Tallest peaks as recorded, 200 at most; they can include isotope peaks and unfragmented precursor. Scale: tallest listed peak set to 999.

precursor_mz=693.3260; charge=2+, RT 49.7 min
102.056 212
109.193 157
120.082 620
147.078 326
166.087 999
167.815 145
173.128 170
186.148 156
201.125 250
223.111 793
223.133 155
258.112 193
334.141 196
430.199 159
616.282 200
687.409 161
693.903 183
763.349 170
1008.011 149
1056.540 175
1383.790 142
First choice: ATEQWFASIEGF
Match probability: 90%
Mods: none
Formula: C65H88N14O20
Precursor error: +5.4 ppm
Intensity explained: 66%
Bond coverage: 5 of 11
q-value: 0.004
Precursor neutral mass: 1384.637 Da
Annotated peaks: {"166.09": "y1", "223.11": "y2", "120.08": "imm F", "201.13": "internal-SI", "102.06": "imm E", "616.28": "b5", "334.14": "y3-18", "258.11": "internal-EQ", "763.35": "b6", "430.20": "b4"}

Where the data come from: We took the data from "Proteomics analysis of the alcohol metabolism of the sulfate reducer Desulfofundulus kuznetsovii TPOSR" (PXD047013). The sample comes from Desulfofundulus sp. TPOSR. Sample details: strain: TPOSR (DSM 110707); genome: GCF_011393055.1; material: cells; treatment: methanol (20 mM) as electron donor; time: mid-exponential phase. The digesting enzyme was trypsin. Measured on Orbitrap Exploris 480 (HCD).